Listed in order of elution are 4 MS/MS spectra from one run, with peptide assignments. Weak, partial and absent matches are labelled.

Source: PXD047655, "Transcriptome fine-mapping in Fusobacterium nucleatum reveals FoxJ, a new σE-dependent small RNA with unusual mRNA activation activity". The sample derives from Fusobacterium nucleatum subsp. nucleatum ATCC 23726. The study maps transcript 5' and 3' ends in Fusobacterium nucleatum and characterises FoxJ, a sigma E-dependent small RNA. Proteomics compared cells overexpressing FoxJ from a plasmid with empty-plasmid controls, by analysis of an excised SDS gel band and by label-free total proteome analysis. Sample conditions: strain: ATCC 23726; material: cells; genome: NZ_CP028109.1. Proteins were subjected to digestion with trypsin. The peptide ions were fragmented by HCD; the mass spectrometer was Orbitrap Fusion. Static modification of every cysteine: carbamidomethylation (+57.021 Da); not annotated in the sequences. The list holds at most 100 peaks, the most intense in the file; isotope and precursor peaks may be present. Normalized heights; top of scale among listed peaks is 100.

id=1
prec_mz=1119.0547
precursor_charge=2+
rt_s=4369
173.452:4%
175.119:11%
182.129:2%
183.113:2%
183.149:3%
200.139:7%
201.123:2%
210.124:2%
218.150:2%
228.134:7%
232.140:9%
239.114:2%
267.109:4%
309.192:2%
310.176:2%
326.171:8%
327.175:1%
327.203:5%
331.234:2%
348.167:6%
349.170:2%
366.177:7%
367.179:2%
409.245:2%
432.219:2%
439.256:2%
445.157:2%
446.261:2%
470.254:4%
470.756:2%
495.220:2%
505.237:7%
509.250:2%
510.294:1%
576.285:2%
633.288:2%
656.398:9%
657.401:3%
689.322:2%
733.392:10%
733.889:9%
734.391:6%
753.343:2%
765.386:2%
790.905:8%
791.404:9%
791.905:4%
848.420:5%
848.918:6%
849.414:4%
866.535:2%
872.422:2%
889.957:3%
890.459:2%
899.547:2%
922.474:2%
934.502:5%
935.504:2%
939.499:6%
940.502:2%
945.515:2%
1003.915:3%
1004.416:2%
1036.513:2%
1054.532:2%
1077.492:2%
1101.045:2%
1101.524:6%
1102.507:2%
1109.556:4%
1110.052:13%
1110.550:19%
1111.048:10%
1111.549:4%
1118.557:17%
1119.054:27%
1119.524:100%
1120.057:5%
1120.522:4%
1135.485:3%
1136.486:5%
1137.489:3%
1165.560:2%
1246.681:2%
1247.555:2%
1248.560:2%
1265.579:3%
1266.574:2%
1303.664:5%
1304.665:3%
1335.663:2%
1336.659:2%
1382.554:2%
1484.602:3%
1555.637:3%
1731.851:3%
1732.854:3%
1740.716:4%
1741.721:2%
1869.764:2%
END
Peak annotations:
175.119	y1
200.139	a2
210.124	b2-H2O
228.134	b2
309.192	b3-H2O
310.176	b3-NH3
327.203	b3
409.245	b4-NH3
445.157	VDDD internal
733.392	y13++
733.889	y13++ M+1
734.391	y13++ M+2
753.343	b7-H2O
790.905	y14++
791.404	y14++ M+1
791.905	y14++ M+2
848.420	y15++
848.918	y15++ M+1
849.414	y15++ M+2
922.474	y8-NH3
939.499	y8
940.502	y8 M+1
1054.532	b10
1109.556	prec-H2O++
1110.052	prec-NH3++
1110.550	prec-NH3++ M+1
1111.048	prec-NH3++ M+2
1111.549	prec-NH3++ M+3
1118.557	prec++
1119.054	prec++ M+1
1335.663	y12-NH3
1336.659	y12-NH3 M+1
Proposed sequence: QVVVDDDIAVENSTYTVGRR picked at isotope +1
Estimated confidence: highly likely, 85%

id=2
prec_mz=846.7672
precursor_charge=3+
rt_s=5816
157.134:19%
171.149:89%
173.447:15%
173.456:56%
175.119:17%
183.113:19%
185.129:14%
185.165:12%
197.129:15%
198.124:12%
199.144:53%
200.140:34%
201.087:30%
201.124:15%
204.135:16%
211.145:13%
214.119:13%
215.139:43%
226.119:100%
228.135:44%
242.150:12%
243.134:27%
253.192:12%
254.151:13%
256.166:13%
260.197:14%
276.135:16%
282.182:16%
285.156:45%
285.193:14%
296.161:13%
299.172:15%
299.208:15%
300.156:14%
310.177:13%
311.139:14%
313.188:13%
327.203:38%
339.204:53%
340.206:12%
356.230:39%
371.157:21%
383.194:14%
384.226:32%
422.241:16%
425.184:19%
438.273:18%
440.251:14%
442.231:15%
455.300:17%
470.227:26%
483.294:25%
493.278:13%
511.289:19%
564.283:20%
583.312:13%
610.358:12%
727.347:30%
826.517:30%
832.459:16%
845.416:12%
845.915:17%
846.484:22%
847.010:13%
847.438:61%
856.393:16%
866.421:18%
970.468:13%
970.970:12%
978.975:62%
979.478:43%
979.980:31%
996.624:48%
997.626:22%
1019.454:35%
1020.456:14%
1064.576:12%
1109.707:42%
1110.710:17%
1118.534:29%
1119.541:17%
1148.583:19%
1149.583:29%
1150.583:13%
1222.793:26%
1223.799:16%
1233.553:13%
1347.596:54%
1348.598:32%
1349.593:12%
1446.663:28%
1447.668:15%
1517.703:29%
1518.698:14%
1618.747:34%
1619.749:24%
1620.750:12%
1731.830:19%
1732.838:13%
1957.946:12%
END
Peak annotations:
171.149	a2
199.144	b2
214.119	GVG internal
228.135	VAG internal
254.151	GVP internal
256.166	VGV internal
285.156	AVN internal
299.208	a4
313.188	GVGV internal
327.203	b4
339.204	PQL internal
340.206	PQL internal M+1
438.273	VPQL internal
440.251	PQLT internal
455.300	a6
483.294	b6
511.289	PQLTA internal
564.283	y4
610.358	PQLTAV internal
727.347	y5
856.393	y6
866.421	y14++
970.468	y16-NH3++
970.970	y16-NH3++ M+1
978.975	y16++
979.478	y16++ M+1
979.980	y16++ M+2
1019.454	y7
1020.456	y7 M+1
1233.553	y9
1347.596	y10
1348.598	y10 M+1
1349.593	y10 M+2
1446.663	y11
1447.668	y11 M+1
1517.703	y12
1518.698	y12 M+1
1618.747	y13
1619.749	y13 M+1
1620.750	y13 M+2
1731.830	y14
1732.838	y14 M+1
Proposed sequence: VVAGVGVPQLTAVNDVYEYCK[+14.0157]DK
Estimated confidence: more likely than not, 70%
Lower-ranked matches: VVAGVGVPQLTAVNDVYEYCKD[+14.0157]K (less likely, 10%); VVAGVGVPQLTAVNDVYEYCKDK[+14.0157] (less likely, 5%)
Localization is not certain.

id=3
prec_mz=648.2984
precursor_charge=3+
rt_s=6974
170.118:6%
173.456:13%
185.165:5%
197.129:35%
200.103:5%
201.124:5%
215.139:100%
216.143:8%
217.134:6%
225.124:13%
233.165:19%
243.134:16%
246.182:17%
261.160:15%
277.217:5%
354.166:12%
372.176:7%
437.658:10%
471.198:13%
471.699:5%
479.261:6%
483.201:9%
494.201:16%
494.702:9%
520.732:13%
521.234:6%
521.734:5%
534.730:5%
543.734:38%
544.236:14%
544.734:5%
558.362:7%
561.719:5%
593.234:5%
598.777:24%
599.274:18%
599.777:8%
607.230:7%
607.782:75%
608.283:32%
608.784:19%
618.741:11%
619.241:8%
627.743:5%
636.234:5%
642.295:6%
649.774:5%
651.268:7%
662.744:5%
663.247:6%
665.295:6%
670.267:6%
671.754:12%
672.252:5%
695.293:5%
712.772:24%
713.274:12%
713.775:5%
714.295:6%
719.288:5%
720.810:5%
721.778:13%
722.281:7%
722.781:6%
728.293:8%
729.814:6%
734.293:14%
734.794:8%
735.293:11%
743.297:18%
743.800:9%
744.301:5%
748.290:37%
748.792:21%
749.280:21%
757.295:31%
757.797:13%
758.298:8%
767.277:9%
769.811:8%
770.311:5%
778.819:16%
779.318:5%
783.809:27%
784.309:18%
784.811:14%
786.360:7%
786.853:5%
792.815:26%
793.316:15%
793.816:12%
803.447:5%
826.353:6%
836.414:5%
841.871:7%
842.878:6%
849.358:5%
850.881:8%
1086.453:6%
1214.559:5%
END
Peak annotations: none made
Proposed sequence: not identified

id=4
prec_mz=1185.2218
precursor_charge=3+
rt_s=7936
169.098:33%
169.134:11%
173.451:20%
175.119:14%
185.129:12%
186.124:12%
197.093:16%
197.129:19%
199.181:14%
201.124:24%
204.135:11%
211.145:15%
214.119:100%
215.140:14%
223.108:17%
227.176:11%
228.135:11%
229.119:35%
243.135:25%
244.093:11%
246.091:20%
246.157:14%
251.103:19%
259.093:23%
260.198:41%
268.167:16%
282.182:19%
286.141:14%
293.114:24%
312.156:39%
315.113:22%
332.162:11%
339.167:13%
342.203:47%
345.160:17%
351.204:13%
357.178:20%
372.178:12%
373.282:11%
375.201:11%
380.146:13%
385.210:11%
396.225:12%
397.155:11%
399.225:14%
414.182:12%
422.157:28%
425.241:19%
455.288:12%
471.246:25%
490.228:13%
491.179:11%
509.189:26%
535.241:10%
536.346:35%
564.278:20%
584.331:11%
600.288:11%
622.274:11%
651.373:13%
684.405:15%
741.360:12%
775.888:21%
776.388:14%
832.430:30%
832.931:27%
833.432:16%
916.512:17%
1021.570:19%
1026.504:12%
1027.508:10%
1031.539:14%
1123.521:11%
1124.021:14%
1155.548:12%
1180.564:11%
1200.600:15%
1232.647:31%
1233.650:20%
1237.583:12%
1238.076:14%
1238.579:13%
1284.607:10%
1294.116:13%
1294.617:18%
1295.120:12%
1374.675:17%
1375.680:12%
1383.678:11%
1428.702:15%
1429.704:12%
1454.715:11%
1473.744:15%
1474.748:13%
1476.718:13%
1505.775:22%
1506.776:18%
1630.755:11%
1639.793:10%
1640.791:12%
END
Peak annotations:
186.124	a2
197.093	b2-NH3
214.119	b2
260.198	y2
339.167	IEN-H2O internal
342.203	IID internal
345.160	b3
357.178	IEN internal
372.178	EEI internal
373.282	y3
380.146	SYE internal
414.182	b4-H2O
422.157	YEE internal
455.288	IIDI internal
471.246	EIID internal
509.189	SYEE internal
535.241	YEEI internal
536.346	y4
651.373	y5
1021.570	y8
1123.521	y18++
1124.021	y18++ M+1
1237.583	y20++
1238.076	y20++ M+1
1238.579	y20++ M+2
1294.116	y21++
1294.617	y21++ M+1
1295.120	y21++ M+2
1428.702	y11
1429.704	y11 M+1
1630.755	y13
Proposed sequence: VNMSYEEIIDIIENMQSDYEDRVDDYIIK picked at isotope +1
Estimated confidence: highly likely, 90%